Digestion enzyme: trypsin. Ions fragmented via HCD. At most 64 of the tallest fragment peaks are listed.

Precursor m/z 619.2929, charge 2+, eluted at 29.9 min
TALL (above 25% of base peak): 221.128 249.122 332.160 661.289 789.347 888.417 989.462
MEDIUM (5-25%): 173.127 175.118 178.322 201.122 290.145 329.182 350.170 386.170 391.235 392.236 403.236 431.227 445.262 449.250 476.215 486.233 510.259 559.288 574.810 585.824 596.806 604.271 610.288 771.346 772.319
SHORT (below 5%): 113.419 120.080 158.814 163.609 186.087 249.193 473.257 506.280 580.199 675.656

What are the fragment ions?
| m/z | ion |
|---|---|
| 175.12 | y1 |
| 290.15 | y2 |
| 476.22 | y4 |
| 604.27 | y6 |
| 661.29 | y7 |
| 789.35 | y8 |
| 888.42 | y9 |
| 989.46 | y10 |
| 249.12 | b2 |
| 350.17 | b3 |
| 771.35 | y8-H2O |
| 772.32 | y8-NH3 |
| 386.17 | y8-H2O++ |
| 486.23 | y10-H2O++ |
| 332.16 | b3-H2O |
| 431.23 | b4-H2O |
| 559.29 | b5-H2O |
| 221.13 | a2 |
| 610.29 | precursor-H2O++ |
| 173.13 | TV-CO internal |
| 186.09 | QG internal |
| 201.12 | TV internal |
| 329.18 | TVQ internal |
| 120.08 | imm F |

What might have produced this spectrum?
1. TFTVQGGAGEDR (99%)